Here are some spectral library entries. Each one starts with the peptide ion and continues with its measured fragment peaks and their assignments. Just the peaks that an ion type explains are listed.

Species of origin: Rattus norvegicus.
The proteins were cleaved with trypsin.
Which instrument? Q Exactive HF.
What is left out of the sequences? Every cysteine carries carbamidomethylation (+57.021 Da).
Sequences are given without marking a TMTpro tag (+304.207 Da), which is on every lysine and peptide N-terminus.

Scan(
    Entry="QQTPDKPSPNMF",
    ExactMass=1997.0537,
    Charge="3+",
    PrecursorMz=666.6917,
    peaks=[
    (120.081,21,"F immonium"),
    (166.086,7,"y1"),
    (297.124,9,"y2"),
    (305.215,45,"intact tag"),
    (343.144,20,"PNM internal"),
    (396.188,10,"PSPN internal"),
    (433.273,43,"b1"),
    (491.196,11,"y4-NH3"),
    (508.223,29,"y4"),
    (527.229,8,"PSPNM internal"),
    (533.337,6,"a2"),
    (561.332,41,"b2"),
    (617.393,11,"KPS internal"),
    (634.385,10,"a3"),
    (644.879,6,"b6-H2O++"),
    (645.392,24,"PDK internal"),
    (662.380,43,"b3"),
    (692.308,12,"y6"),
    (829.476,13,"PDKPS internal"),
    (874.458,38,"b5"),
    (1278.767,27,"a6"),
    (1306.762,100,"b6"),
    (1462.852,14,"a8"),
    (1472.835,11,"b8-H2O"),
    (1490.849,28,"b8"),
    (1701.944,14,"b10")
]
)
Conf.: almost certain, 99%

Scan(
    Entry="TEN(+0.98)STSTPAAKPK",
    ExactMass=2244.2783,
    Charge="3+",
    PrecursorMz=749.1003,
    peaks=[
    (305.214,19,"intact tag"),
    (406.262,8,"b1"),
    (451.320,10,"y1"),
    (535.305,7,"b2"),
    (548.373,100,"y2"),
    (650.332,27,"b3"),
    (672.437,17,"PAAK internal"),
    (737.365,10,"b4"),
    (820.400,4,"b5-H2O"),
    (838.412,13,"b5"),
    (907.432,11,"b6-H2O"),
    (925.442,15,"b6"),
    (980.675,16,"y3"),
    (998.494,5,"a7"),
    (1008.480,23,"b7-H2O"),
    (1026.491,29,"b7"),
    (1051.711,19,"y4"),
    (1122.749,5,"y5"),
    (1194.581,12,"b9"),
    (1219.802,71,"y6"),
    (1265.619,14,"b10"),
    (1320.851,9,"y7"),
    (1407.882,6,"y8"),
    (1595.961,11,"y10"),
    (1669.925,12,"a11"),
    (1697.920,60,"b11"),
    (1840.032,4,"y12")
]
)
Conf.: almost certain, 99%

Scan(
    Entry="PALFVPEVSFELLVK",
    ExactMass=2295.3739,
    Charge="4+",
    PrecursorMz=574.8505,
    peaks=[
    (120.081,71,"F immonium"),
    (199.108,12,"PE-CO internal"),
    (207.113,4,"SF-CO internal"),
    (227.103,26,"PE internal"),
    (235.108,3,"SF internal"),
    (277.116,4,"FE internal"),
    (305.214,7,"intact tag"),
    (326.171,19,"VPE internal"),
    (364.150,7,"SFE internal"),
    (413.203,7,"PEVS internal"),
    (445.309,4,"a2"),
    (451.320,75,"y1"),
    (473.304,33,"b2"),
    (477.235,5,"SFEL internal"),
    (550.388,68,"y2"),
    (558.393,10,"a3"),
    (560.272,4,"PEVSF internal"),
    (586.388,95,"b3"),
    (663.473,23,"y3"),
    (689.314,19,"PEVSFE internal"),
    (705.462,13,"a4"),
    (733.457,100,"b4"),
    (776.556,12,"y4"),
    (832.525,54,"b5"),
    (905.598,7,"y5"),
    (1052.667,5,"y6"),
    (1058.621,4,"b7"),
    (1139.700,6,"y7")
]
)
Conf.: almost certain, 99%

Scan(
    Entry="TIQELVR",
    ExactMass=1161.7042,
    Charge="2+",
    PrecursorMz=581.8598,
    peaks=[
    (158.092,3,"y1-NH3"),
    (175.119,22,"y1"),
    (257.161,4,"y2-NH3"),
    (274.187,2,"y2"),
    (305.215,6,"intact tag"),
    (370.245,2,"y3-NH3"),
    (387.271,9,"y3"),
    (406.262,6,"b1"),
    (519.346,8,"b2"),
    (572.854,2,"parent-H2O++"),
    (644.373,2,"y5"),
    (647.405,8,"b3"),
    (748.453,3,"a4"),
    (757.456,4,"y6"),
    (776.448,24,"b4"),
    (861.537,2,"a5"),
    (889.531,10,"b5"),
    (1162.712,100,"parent")
]
)
Conf.: almost certain, 99%